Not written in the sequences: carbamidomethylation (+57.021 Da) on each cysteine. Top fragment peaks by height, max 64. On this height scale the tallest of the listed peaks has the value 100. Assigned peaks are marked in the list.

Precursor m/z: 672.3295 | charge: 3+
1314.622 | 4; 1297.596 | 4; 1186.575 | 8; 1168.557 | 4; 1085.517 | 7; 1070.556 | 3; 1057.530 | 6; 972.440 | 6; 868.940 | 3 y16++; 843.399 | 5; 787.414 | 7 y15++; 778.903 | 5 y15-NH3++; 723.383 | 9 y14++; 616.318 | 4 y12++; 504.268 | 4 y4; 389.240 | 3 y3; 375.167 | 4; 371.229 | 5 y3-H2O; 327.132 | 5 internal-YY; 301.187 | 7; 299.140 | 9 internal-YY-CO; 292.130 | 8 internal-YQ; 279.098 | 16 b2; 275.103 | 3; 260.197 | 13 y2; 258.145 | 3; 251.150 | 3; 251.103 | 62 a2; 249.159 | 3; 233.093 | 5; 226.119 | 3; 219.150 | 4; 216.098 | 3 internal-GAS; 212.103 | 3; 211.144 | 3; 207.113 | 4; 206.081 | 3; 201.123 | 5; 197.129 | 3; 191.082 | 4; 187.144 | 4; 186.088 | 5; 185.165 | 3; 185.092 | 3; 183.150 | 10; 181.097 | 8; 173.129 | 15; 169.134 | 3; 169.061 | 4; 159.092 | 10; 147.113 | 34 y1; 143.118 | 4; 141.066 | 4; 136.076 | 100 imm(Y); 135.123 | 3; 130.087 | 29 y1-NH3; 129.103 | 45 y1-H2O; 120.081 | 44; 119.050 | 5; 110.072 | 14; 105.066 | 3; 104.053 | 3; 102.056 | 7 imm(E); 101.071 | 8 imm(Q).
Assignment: DYYQTLGLARGASDDEIK [0.90]
Formula: C87H135N23O32 | Mass error: +1.2 ppm | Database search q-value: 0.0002 | Protein: DnaJ homolog subfamily B member 1 (Dnajb1, Q9QYJ3) | Protein positions: 4-21 | Neutral mass: 2013.967 Da | Order not shown by the fragments: D1-Y2, T5-L6, G7-D14

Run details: In terms of species, the sample is from Mus musculus. Experimental condition: fraction: SAX fraction pH 3. The peptides come from proteins digested with trypsin. These are HCD spectra.